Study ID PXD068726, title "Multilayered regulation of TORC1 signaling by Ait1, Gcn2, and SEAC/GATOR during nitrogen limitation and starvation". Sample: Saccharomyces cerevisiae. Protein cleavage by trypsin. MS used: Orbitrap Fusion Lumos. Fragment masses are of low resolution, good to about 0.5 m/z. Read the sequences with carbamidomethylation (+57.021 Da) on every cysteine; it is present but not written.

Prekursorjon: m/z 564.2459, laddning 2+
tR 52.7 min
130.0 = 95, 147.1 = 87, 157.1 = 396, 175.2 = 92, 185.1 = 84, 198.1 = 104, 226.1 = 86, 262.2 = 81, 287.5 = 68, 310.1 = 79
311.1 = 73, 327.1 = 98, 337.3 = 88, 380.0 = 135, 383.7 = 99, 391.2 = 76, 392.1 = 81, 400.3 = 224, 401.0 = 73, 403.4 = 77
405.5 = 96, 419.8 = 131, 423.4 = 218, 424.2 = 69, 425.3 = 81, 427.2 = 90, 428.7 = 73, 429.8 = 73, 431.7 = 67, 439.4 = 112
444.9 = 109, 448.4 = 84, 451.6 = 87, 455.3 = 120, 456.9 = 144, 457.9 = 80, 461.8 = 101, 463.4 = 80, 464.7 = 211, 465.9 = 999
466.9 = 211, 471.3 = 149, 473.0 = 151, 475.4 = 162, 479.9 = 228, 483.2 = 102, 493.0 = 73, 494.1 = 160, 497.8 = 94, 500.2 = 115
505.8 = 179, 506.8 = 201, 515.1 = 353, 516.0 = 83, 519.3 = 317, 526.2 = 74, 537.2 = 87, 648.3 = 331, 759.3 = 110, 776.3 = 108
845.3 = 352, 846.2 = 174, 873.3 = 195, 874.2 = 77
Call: ALS[Phospho]QEEQSR, probability 0.99
Theoretical neutral mass: 1126.4656 Da | Error: +10.3 ppm | Explained intensity: 26% | Bonds covered: 6 of 8 | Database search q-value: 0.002 | Observed mass: 1126.477 Da | Residues whose order the peaks leave open: A1-L2, E6-Q7
Assignments: 157.1 = a2; 175.2 = y1; 185.1 = b2; 262.2 = y2; 515.1 = parent-H3PO4++; 519.3 = y4; 648.3 = y5; 759.3 = y6-NH3; 776.3 = y6; 845.3 = y7-H3PO4; 846.2 = y7-H3PO4 iso1